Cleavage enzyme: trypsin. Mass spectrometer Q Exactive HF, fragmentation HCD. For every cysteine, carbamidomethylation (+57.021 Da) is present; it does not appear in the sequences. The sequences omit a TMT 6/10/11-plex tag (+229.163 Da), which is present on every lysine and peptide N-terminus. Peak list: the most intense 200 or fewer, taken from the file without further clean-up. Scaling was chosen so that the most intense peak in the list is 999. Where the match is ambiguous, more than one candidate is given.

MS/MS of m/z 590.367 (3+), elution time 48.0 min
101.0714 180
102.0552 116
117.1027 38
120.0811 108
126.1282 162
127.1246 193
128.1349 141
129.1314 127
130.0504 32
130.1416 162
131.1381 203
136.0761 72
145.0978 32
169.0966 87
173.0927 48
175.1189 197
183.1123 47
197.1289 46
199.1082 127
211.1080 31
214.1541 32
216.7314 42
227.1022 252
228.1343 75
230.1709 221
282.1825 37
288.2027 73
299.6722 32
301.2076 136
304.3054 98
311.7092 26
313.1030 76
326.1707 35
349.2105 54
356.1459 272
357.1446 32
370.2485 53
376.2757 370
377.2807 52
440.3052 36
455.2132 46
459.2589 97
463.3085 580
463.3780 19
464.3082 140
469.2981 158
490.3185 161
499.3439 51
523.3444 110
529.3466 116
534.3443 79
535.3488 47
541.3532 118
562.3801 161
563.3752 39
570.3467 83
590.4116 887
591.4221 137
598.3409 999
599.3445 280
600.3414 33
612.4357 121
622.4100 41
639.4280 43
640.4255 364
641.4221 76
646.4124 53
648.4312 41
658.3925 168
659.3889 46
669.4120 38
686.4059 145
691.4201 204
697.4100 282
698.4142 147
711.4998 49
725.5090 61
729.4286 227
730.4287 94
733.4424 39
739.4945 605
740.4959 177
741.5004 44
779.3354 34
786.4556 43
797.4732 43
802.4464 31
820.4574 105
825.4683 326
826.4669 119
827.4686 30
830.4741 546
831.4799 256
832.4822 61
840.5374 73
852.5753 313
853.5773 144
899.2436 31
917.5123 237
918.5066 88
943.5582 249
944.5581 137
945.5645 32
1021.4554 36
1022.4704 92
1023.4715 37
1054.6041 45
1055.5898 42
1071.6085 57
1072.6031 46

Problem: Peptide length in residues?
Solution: 12 amino acid residues.

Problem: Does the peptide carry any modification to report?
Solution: No, none.

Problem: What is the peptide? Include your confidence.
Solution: PITVVLPEEVSK
Estimated probability: 99%

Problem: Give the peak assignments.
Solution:
- 739.4945: b5+
- 463.3085: y2+
- 376.2757: y1+
- 640.4255: b4+
- 852.5753: b6+
- 356.1459: int(PEE)
- 917.5123: y6+
- 230.1709: intact tag
- 691.4201: y4+
- 131.1381: tag reporter
- 127.1246: tag reporter
- 740.4959: b5+ 13C
- 126.1282: tag reporter
- 130.1416: tag reporter
- 562.3801: y3+
- 853.5773: b6+ 13C
- 128.1349: tag reporter
- 464.3082: y2+ 13C
- 129.1314: tag reporter
- 541.3532: b3+
- 102.0552: imm. E
- 523.3444: b3-H2O+
- 820.4574: y5+
- 459.2589: y6++
- 377.2807: y1+ 13C
- 711.4998: a5+
- 455.2132: int(PEEV)
- 741.5004: b5+ 13C2
- 622.4100: b4-H2O+
- 440.3052: b2+
- 802.4464: y5-H2O+

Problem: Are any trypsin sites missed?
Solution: It has none.

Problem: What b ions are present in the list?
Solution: b2, b3, b4, b5 and b6.